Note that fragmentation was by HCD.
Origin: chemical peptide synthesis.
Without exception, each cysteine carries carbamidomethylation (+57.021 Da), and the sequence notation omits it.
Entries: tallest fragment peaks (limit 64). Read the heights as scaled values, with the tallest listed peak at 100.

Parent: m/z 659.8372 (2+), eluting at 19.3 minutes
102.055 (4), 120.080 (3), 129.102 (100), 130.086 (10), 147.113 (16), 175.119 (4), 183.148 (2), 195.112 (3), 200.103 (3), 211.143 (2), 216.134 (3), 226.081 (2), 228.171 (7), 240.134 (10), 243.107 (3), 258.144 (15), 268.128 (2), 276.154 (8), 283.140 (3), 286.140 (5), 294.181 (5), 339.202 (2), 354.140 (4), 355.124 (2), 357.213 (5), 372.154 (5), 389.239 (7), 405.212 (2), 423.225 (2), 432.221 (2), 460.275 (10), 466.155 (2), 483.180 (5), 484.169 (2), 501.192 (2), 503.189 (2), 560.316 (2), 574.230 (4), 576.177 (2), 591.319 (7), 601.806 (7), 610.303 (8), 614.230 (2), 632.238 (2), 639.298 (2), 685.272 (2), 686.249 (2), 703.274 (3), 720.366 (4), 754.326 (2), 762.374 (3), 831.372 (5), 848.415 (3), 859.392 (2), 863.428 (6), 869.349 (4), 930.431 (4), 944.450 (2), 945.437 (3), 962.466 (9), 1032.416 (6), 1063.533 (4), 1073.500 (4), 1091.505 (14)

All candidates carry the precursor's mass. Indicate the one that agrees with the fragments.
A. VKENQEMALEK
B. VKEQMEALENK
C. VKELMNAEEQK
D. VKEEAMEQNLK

Best fit: A

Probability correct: 0.99
Annotation: 147.11 = y1, 276.15 = y2, 389.24 = y3, 460.28 = y4, 591.32 = y5, 720.37 = y6, 848.42 = y7, 962.47 = y8, 1091.51 = y9, 610.30 = y10²⁺, 228.17 = b2, 357.21 = b3, 859.39 = b7, 930.43 = b8, 129.10 = y1-H2O, 130.09 = y1-NH3, 258.14 = y2-H2O, 944.45 = y8-H2O, 945.44 = y8-NH3, 1073.50 = y9-H2O, 211.14 = b2-NH3, 339.20 = b3-H2O, 501.19 = ENQE internal, 503.19 = NQEM internal, 102.06 = imm E
Probably co-isolated: ASKYDDSEEFK (2+), giving 294.18 = y2, 423.23 = y3, 639.30 = y5, 754.33 = y6, 869.35 = y7, 1032.42 = y8